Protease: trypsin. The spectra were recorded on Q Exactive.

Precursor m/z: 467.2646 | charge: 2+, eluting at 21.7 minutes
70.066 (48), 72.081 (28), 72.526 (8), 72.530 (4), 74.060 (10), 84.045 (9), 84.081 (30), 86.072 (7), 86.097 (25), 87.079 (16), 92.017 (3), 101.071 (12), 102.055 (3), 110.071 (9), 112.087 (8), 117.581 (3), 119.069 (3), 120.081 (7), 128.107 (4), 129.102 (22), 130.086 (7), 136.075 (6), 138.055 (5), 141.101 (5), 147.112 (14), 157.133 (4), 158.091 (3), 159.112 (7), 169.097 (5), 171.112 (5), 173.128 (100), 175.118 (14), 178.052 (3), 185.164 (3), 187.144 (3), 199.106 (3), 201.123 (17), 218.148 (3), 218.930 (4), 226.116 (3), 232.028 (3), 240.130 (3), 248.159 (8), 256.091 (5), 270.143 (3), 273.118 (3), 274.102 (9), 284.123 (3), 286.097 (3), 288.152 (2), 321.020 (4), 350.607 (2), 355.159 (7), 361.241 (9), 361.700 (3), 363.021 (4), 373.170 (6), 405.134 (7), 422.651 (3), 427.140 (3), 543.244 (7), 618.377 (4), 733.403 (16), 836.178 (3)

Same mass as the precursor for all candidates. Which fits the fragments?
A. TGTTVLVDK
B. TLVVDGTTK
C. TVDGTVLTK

TVDGTVLTK, option C. In terms of matched b and y ions, the counts are 1 for A, 2 for B and 7 for C.

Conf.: very strong
Interpreted peaks: y1 (147.112), y2 (248.159), y3 (361.241), y6 (618.377), y7 (733.403), b2 (201.123), b4 (373.170), y1-H2O (129.102), y1-NH3 (130.086), b4-H2O (355.159), a1 (74.060), a2 (173.128), a3 (288.152), internal DGT-H2O (256.091), internal DGT (274.102), imm(V) (72.081), imm(K-NH3) (84.081), imm(L/I) (86.097)